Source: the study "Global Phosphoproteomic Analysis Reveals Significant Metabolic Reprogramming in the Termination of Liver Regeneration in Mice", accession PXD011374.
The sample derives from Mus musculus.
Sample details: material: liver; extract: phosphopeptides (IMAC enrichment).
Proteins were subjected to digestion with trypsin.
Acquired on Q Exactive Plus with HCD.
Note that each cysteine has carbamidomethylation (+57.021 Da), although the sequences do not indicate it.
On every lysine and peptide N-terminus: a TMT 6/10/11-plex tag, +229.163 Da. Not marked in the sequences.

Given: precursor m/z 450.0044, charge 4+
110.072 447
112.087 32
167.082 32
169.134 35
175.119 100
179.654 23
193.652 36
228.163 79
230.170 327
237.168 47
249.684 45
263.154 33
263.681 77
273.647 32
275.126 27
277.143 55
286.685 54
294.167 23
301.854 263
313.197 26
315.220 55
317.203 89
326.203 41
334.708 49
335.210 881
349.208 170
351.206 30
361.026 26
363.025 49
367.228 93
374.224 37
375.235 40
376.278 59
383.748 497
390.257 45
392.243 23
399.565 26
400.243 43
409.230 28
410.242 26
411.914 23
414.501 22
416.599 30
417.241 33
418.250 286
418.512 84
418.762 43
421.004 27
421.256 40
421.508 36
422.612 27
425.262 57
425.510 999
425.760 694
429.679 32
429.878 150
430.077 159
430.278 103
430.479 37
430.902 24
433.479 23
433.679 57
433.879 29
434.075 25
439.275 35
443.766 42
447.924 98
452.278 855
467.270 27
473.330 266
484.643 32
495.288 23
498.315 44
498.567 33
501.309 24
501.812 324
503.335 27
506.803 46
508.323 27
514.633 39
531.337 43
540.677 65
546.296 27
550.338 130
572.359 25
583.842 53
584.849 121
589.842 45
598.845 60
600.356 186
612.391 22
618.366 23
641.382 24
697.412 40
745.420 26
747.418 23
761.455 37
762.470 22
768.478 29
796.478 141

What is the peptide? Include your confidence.
STIS[+79.9663]PVHHRPK (99%)

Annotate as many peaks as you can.
110.07	immonium H
112.09	immonium R-17
230.17	cleaved tag
237.17	y(2)^2+
275.13	int(HH)
294.17	int(HR)
301.85	y(5)^3+
315.22	y(3)^2+
317.20	b(1)
367.23	y(7)^3+
375.24	y(4)-17^2+
376.28	y(1)
383.75	y(4)^2+
390.26	a(2)
400.24	b(2)-18
418.25	b(2)
425.51	parent-98^4+
425.76	parent-98^4+ M+1
443.77	y(5)-17^2+
452.28	y(5)^2+
467.27	b(7)-98^2+
473.33	y(2)
501.81	y(6)^2+
503.34	a(3)
531.34	b(3)
550.34	y(7)^2+
584.85	y(8)-98^2+
600.36	b(4)-98
697.41	b(5)-98
796.48	b(6)-98